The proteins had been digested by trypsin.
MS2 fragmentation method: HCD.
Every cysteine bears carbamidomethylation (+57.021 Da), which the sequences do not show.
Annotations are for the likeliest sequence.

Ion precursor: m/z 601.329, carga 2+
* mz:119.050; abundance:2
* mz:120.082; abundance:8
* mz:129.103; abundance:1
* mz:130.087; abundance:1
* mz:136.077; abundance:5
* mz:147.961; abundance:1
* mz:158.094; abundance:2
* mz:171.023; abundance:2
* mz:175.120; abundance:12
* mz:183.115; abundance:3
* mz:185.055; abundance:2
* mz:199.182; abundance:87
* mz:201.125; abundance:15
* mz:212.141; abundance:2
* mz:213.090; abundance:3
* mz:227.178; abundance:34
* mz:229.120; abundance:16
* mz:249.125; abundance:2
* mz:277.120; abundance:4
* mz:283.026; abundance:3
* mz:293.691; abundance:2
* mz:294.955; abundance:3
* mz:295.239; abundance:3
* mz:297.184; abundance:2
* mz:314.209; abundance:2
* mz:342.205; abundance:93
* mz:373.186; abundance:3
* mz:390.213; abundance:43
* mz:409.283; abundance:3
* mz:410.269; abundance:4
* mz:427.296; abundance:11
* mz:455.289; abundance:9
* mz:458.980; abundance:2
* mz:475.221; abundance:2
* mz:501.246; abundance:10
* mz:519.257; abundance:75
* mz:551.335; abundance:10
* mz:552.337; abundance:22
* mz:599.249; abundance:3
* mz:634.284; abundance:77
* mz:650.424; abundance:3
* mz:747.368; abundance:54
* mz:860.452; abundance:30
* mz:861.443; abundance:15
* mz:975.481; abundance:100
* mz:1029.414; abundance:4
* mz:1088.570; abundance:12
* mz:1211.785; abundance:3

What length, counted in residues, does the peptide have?
Residues: 11.

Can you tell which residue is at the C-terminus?
Arginine [R].

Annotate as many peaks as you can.
175.120 is y1; 390.213 is y4; 519.257 is y5; 634.284 is y6; 747.368 is y7; 860.452 is y8; 975.481 is y9; 1088.570 is y10; 227.178 is b2; 342.205 is b3; 455.289 is b4; 158.094 is y1-NH3; 373.186 is y4-NH3; 501.246 is y5-H2O; 199.182 is a2; 314.209 is a3; 427.296 is a4; 201.125 is int LD-CO; 229.120 is int LD

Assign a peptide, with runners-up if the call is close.
ILDLLN(+0.98)EGSAR (0.99)

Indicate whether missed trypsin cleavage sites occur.
None present.

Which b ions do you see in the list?
b2, b3 and b4.

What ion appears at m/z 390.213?
m/z: 390.213 | Ion: y4 | Description: the last 4 residues (GSAR), charge 1+

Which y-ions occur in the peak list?
y1, y4, y5, y6, y7, y8, y9 and y10.